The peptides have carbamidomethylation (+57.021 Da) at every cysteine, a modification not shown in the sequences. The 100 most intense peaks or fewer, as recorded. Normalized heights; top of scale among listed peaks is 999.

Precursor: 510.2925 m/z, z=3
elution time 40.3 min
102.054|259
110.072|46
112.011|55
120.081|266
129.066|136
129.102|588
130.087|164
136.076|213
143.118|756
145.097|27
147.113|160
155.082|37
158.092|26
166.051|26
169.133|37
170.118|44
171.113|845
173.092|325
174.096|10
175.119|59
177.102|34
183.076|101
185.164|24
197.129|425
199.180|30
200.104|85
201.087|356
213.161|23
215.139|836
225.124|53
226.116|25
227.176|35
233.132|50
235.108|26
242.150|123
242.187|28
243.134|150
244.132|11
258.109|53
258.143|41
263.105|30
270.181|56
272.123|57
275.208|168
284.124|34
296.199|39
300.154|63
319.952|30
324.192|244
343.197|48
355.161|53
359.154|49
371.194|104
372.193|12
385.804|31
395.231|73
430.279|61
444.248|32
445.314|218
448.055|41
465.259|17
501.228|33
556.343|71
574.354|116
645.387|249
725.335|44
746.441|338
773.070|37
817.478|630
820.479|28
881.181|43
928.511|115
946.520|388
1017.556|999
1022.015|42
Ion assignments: 147.113 y1, 275.208 y2, 445.314 y4, 574.354 y5, 645.387 y6, 746.441 y7, 817.478 y8, 946.520 y9, 1017.556 y10, 243.134 b2, 129.102 y1-H2O, 130.087 y1-NH3, 556.343 y5-H2O, 928.511 y9-H2O, 225.124 b2-H2O, 324.192 b3-H2O, 395.231 b4-H2O, 102.054 a1, 215.139 a2, 143.118 int(VA-CO), 145.097 int(AT-CO), 155.082 int(AT-H2O), 171.113 int(VA), 173.092 int(AT), 183.076 int(AE-H2O), 185.164 int(IV-CO), 201.087 int(AE), 213.161 int(IV), 242.150 int(AVA), 242.187 int(IK), 258.109 int(AEG), 270.181 int(VAV), 272.123 int(AEA), 300.154 int(VAE), 359.154 int(TAEG), 371.194 int(AVAE), 174.096 int(AT) isotope, 372.193 int(AVAE) isotope
Top candidate: EIVAVAEATAEGIKK
Match probability: 99%
PTMs: none
Molecular formula: C67H117N17O23
Mass error: +3.2 ppm
Share of listed intensity explained: 79%
Bond coverage: 10 of 14
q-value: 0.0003
Source protein: Band 7 protein (TPE_0773, S6A861)
Position in protein: 219-233

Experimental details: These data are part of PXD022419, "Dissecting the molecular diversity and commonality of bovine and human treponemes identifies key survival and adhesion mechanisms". Sample details: organism: Treponema pedis; material: cell pellet. The protease used was trypsin. Mass spectrometer used: Q Exactive.